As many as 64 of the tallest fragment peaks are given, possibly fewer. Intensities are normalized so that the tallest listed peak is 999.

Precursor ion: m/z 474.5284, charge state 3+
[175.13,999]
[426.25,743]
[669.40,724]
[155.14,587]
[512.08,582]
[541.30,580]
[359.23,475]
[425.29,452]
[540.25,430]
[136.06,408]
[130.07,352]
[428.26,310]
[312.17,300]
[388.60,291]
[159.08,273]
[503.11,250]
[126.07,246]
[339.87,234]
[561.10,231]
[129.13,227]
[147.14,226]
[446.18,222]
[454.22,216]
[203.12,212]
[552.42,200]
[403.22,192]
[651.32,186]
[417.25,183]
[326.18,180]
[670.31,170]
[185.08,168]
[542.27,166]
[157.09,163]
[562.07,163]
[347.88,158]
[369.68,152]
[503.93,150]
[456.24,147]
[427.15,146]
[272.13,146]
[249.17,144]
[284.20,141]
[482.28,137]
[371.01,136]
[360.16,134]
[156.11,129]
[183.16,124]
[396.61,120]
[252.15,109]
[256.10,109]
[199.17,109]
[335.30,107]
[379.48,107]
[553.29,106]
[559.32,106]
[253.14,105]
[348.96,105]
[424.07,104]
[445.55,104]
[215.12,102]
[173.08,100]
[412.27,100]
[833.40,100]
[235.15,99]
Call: MIVT[Phospho]DIY[Phospho]NHR
Estimated confidence: 99%
PTMs: phosphorylation on T4 and phosphorylation on Y7
Molecular formula: C55H90N16O22P2S
Mass error: +1.6 ppm
Intensity explained: 22%
Bond coverage: 4 of 9
Protein match: Ubiquitin carboxyl-terminal hydrolase 15 (Usp15, Q8R5H1)
Location: 520-529
Species: Mus musculus
Observed mass: 1420.563 Da
Stretches of unproven order: M1-I6
Fragment ions: 175.13 is y1; 312.17 is y2; 426.25 is y3; 669.40 is y4; 335.30 is y4 2+; 157.09 is y1-H2O or y2 2+; 427.15 is y3 M+1; 670.31 is y4 M+1

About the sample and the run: The sample under study is from Mus musculus. MS used: Orbitrap Fusion Lumos. MS2 resolution: low (0.5 m/z tolerance).